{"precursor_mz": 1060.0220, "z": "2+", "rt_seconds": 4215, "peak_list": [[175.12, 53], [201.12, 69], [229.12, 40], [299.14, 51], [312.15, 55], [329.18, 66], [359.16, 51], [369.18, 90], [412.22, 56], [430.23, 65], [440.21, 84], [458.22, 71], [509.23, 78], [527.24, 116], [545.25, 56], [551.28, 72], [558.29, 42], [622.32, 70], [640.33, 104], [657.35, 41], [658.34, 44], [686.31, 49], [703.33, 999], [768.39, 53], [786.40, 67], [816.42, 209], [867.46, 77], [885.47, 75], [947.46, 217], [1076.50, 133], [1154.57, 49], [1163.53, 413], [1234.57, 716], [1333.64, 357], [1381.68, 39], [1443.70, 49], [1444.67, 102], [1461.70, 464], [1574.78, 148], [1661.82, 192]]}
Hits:
* EVTGASIQVASEMLPNSTER - very strong, 99%
Modifications: none
Mass error: +1.5 ppm
Intensity explained: 93%
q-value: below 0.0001
Order not shown by the fragments: E1-V2, T3-A5, P15-E19
Fragment assignments: 703.33 -> y6+, 1234.57 -> y11+, 1461.70 -> y13+, 1163.53 -> y10+, 1333.64 -> y12+, 947.46 -> y8+, 816.42 -> y7+, 1661.82 -> y15+, 1574.78 -> y14+, 1076.50 -> y9+, 527.24 -> b6-H2O+, 640.33 -> b7-H2O+, 1444.67 -> y13-NH3+, 369.18 -> b4-H2O+, 440.21 -> b5-H2O+, 867.46 -> b9-H2O+, 885.47 -> b9+, 458.22 -> b5+, 201.12 -> a2+, 786.40 -> b8+, 329.18 -> int. SIQ, 430.23 -> a5+, 545.25 -> b6+, 412.22 -> int. LPNS, 312.15 -> b3-H2O+, 175.12 -> y1+, 768.39 -> b8-H2O+, 299.14 -> int. PNS, 1443.70 -> y13-H2O+, 1154.57 -> b12-H2O+, 686.31 -> y6-NH3+, 658.34 -> b7+, 229.12 -> b2+

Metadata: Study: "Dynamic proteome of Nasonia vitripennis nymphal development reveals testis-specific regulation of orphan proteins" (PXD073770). The sample analysed here came from Nasonia vitripennis. Proteomic profiling of heads, legs and testes of Nasonia vitripennis males across four successive pupal stages (white, red-eyed white, bicolor, black nymph), with a focus on testis differentiation. Each tissue and stage was sampled as three independent pools of 64 wasps. Proteolysis was carried out with trypsin. Data acquired on Q Exactive HF.